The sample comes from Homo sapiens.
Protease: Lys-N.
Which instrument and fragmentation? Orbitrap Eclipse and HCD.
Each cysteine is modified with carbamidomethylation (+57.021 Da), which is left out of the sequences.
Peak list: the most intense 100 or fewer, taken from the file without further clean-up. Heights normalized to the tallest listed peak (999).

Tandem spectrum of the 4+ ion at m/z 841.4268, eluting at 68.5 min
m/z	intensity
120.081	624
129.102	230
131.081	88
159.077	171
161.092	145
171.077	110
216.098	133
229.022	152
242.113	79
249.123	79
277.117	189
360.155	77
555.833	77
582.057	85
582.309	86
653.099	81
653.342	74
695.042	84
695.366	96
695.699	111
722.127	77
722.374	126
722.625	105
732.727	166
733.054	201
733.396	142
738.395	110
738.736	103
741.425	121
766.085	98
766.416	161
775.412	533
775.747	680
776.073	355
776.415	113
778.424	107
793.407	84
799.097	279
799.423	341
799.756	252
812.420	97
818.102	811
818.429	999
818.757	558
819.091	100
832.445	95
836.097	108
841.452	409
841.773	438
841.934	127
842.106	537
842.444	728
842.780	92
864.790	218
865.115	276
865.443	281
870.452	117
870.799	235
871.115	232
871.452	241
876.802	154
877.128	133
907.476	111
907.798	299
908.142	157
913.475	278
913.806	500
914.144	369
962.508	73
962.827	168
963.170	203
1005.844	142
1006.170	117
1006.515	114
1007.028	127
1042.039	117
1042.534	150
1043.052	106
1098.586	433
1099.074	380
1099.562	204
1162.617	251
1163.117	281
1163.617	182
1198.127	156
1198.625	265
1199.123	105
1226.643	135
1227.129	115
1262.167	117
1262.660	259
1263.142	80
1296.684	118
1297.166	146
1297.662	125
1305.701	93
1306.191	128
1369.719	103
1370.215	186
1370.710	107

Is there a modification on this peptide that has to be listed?
None.

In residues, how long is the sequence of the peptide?
The peptide has 31 residues.

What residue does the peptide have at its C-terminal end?
It is alanine (A).

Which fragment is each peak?
120.081: immonium F, 131.081: AS-CO internal, 159.077: AS internal, 161.092: y2, 216.098: SQ internal, 249.123: FE-CO internal, 277.117: FE internal, 555.833: b9 2+, 695.042: b18 3+, 732.727: b19 3+, 741.425: b6, 775.412: b20 3+, 775.747: b20 3+ M+1, 799.097: b21 3+, 818.102: b22 3+, 870.799: b24 3+, 913.475: b15 2+, 962.508: b26 3+, 1042.039: b18 2+, 1042.534: b18 2+ M+1, 1098.586: b19 2+, 1162.617: b20 2+, 1163.117: b20 2+ M+1, 1163.617: b20 2+ M+2, 1198.127: b21 2+, 1198.625: b21 2+ M+1, 1199.123: b21 2+ M+2, 1226.643: b22 2+, 1262.167: b23 2+, 1262.660: b23 2+ M+1, 1296.684: b24-H2O 2+, 1297.166: b24-NH3 2+, 1297.662: b24-NH3 2+ M+1, 1305.701: b24 2+, 1369.719: b25 2+, 1370.215: b25 2+ M+1, 1370.710: b25 2+ M+2

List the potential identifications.
KVLERDQKLSELDDRADALQAGASQFETSAA
Estimated confidence: near certain, 99%